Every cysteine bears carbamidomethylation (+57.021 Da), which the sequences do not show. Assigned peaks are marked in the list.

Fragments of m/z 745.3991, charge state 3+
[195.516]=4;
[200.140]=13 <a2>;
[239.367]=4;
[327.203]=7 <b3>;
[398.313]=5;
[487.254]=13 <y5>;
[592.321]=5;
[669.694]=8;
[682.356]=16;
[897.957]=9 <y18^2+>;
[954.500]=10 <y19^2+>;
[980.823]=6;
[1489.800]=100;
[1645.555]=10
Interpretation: NIVIIKDNSGHTGVGEIPGGEK
Certainty: 60%
Neutral mass: 2233.175 Da

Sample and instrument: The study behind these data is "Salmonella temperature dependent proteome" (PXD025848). The biological material was derived from Salmonella enterica subsp. enterica serovar Typhimurium str. 14028S. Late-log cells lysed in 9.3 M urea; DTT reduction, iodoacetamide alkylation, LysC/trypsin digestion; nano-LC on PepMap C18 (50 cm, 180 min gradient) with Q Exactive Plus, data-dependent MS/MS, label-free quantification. Experimental condition: strain: 14028s (NCTC 12023); genotype: wild type; material: whole cell lysate; treatment: growth temperature 20 °C; medium: LB medium. Proteolysis: trypsin.